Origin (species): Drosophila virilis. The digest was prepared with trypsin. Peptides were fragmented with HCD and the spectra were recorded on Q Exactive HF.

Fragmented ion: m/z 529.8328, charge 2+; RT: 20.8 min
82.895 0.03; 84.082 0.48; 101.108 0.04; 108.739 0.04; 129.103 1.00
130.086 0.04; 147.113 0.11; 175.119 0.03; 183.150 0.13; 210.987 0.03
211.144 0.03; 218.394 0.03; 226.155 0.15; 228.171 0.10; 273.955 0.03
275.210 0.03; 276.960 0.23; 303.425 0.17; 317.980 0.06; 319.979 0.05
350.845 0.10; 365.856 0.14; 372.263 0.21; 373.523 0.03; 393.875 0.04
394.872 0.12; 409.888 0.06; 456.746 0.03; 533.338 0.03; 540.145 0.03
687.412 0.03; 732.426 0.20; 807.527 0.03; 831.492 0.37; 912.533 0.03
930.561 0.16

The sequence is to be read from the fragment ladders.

Precursor m/z 529.8328 at 2+ works out to 1057.651 Da neutral mass.

y series read C-terminus first; origin at water plus a proton (19.018):
y1 147.113: +128.095 = K
y2 275.210: +128.097 = K
y3 372.263: +97.053 = P
y ion 732.426: +360.163 = a gap, not read here
y ion 831.492: +99.066 = V
y ion 930.561: +99.069 = V
Remainder from the last y ion to MH+: 128.10 = K

b ions, from the N-terminus, starting at a proton (1.007):
b2 228.171: +227.164 = possibly K + V (order not shown)
b ion 687.412: +459.241 = a gap, not read here
Subtracting water and the last b ion from MH+: 353.24 = a gap, not read here

From these steps alone: KVV(360.163 Da)PKK.

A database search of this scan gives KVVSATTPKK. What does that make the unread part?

SATT accounts for the 360.163 gap (calc. 360.164).
Peptide mass: 1057.650 Da (calculated).

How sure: high, 99%
Ions assigned:
84.082	immonium K-NH3
101.108	a1
129.103	y1-H2O
130.086	y1-NH3
147.113	y1
211.144	b2-NH3
228.171	b2
275.210	y2
372.263	y3
687.412	b7
732.426	y7
831.492	y8
930.561	y9